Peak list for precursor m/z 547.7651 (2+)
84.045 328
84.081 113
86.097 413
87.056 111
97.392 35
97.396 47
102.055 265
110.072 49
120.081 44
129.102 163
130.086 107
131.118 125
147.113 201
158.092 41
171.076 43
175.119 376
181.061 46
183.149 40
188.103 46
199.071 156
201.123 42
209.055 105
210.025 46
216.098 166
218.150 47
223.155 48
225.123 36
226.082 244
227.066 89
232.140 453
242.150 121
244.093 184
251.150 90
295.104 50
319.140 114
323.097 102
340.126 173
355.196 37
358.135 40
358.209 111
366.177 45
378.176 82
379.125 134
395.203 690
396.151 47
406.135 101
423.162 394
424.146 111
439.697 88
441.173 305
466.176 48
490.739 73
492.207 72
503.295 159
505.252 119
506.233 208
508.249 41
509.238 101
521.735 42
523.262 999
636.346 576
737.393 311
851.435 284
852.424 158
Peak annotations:
| m/z | ion |
|---|---|
| 84.045 | imm E-H2O |
| 86.097 | imm L/I |
| 87.056 | imm N |
| 102.055 | a1 |
| 158.092 | y1-NH3 |
| 175.119 | y1 |
| 216.098 | a2 |
| 226.082 | b2-H2O |
| 227.066 | b2-NH3 |
| 232.140 | y2 |
| 242.150 | int IQ |
| 244.093 | b2 |
| 340.126 | b3-H2O |
| 358.135 | b3 |
| 378.176 | y3-NH3 |
| 395.203 | y3 |
| 441.173 | b4-H2O |
| 505.252 | y4-H2O |
| 506.233 | y4-NH3 |
| 523.262 | y4 |
| 636.346 | y5 |
| 737.393 | y6 |
| 851.435 | y7 |
Peptide call: ENNTIQYGR (99%)
Precursor mass error: +0.4 ppm; From protein: NADP-dependent oxidoreductase domain-containing protein (PLOB_00011338, A0ABN8NEC7); Protein's organism: Porites lobata; Precursor neutral mass: 1093.516 Da

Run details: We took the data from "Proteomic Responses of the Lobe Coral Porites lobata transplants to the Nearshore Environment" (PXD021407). The biological material was derived from Porites lobata. Coral host S9 fraction in 6 M urea, centrifuged to remove zooxanthellae; reduced, alkylated, trypsin-digested; nanoLC C18 (5-35% acetonitrile, 90 min) on Q Exactive, top-20 DDA, triplicate injections, QC every 5th injection. Sample conditions: material: coral fragment; extract: host S9 post-mitochondrial protein fraction, tryptic digest. The proteins underwent trypsin digestion. Note that the data were acquired on Q Exactive with HCD fragmentation.